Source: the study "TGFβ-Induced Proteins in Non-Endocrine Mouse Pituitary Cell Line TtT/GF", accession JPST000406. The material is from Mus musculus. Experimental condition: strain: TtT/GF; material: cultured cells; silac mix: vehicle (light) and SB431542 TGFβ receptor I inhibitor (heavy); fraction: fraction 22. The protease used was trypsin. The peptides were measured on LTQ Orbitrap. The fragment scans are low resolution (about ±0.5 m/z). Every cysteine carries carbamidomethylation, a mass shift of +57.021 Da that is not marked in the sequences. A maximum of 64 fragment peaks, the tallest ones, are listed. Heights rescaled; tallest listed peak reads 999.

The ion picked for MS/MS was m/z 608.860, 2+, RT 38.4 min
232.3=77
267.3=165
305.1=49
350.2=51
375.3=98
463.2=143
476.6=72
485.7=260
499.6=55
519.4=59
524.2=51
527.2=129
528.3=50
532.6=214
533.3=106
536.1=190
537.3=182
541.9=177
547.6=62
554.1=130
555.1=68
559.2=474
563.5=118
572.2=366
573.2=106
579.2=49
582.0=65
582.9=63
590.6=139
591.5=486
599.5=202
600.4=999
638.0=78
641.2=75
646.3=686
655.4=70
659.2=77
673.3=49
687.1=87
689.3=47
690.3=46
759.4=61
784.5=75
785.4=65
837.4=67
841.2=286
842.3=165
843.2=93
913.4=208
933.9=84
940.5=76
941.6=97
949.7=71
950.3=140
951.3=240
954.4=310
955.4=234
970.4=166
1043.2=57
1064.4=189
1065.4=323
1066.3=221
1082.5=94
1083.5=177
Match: K[+6.0201]QGLEQFINK[+6.0201] (almost certain)
Mods: a heavy SILAC label on K1 and a heavy SILAC label on K10; Molecular formula: C42[13C]12H89N15O16; Matched intensity: 16%; Cleavages seen: 7 of 9; Source protein: Sorting nexin-3 (Snx3, O70492); Protein positions: 119-128; Species: Mus musculus; Neutral mass: 1215.705 Da; Order taken from the database: G3-E5
Labelled peaks: 954.4 = y8; 955.4 = y8 M+1; 1064.4 = b9; 541.9 = y9 2+; 267.3 = y2; 950.3 = b8; 527.2 = y4; 1082.5 = y9; 655.4 = y5; 837.4 = b7; 528.3 = y4 M+1; 673.3 = b6-NH3